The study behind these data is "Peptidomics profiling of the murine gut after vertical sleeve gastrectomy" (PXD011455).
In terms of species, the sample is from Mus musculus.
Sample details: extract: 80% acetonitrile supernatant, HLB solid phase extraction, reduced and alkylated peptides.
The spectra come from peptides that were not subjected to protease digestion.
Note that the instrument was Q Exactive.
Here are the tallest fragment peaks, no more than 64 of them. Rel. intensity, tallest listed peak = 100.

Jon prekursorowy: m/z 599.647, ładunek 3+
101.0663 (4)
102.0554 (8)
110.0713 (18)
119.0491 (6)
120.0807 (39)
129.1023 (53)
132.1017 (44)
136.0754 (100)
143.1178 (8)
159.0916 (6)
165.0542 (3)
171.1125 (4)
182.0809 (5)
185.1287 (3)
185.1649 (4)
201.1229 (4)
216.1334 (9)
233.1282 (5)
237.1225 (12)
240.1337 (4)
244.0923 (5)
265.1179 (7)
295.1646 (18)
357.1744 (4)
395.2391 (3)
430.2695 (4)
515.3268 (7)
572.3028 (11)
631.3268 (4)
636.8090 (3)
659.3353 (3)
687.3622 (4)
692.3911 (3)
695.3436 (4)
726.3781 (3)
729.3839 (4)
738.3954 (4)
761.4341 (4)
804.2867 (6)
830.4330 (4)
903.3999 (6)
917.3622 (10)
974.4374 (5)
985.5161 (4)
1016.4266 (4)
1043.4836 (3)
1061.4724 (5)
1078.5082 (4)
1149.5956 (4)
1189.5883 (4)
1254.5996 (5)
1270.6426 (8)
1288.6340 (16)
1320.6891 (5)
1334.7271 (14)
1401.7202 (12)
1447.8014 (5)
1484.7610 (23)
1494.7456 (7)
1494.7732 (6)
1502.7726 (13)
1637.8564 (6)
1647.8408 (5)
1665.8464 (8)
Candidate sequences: {"SKDQLSEDASKVITYL": 0.98}
Modifications: none | Bond coverage: 10 of 15 | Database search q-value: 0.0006 | Protein: Secretogranin-2 (Scg2, Q03517)
Fragment matches: 132.1017 y1 +L, 295.1646 y2 +Y, 216.1334 b2 +SK, 572.3028 b5 +DQL, 659.3353 b6 +S, 903.3999 b8 +ED, 974.4374 b9 +A, 1061.4724 b10 +S, 1288.6340 b12 +KV, 1401.7202 b13 +I, 1502.7726 b14 +T, 1484.7610 b14-H2O, 201.1229 int(LS), 237.1225 int(TY-CO), 244.0923 int(DQ), 265.1179 int(TY), 357.1744 int(DQL), 102.0554 immonium E, 136.0754 immonium Y